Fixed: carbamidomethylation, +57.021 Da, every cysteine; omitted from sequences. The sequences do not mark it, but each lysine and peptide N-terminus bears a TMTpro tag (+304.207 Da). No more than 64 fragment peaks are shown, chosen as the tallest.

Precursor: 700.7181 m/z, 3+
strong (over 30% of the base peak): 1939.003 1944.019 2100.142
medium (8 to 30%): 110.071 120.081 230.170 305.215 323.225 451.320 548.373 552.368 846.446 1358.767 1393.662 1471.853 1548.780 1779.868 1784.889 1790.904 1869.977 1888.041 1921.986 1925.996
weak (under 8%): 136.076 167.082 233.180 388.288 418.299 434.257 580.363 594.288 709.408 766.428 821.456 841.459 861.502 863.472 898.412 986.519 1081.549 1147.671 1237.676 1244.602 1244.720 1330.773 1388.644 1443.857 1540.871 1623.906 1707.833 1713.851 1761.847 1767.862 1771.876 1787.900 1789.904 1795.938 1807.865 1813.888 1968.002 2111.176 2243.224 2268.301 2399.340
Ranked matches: {"ECLRPWLSSDTK": 0.90}
Share of listed intensity explained: 24%; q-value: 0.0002; Protein: Type II inositol 1,4,5-trisphosphate 5-phosphatase (Inpp5b, D4A2N2); Protein positions: 364-375; Order taken from the database: L3-R4, P5-L7, S8-D10
Annotated peaks: {"305.215": "whole tag", "434.257": "b1", "451.320": "y1", "552.368": "y2", "594.288": "b2", "841.459": "y5", "846.446": "b4-NH3", "863.472": "b4", "1237.676": "y8", "1548.780": "b10", "2100.142": "precursor"}

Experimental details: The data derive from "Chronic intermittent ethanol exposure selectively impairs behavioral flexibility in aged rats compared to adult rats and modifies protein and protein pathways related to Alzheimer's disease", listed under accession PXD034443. Biological source: Rattus norvegicus. Sample conditions: material: hippocampus; time: young adult (8 weeks old at start); tmt mix: ethanol gavage and water gavage rats; fraction: 10. Proteins were digested with trypsin. Analysis was carried out on Q Exactive HF.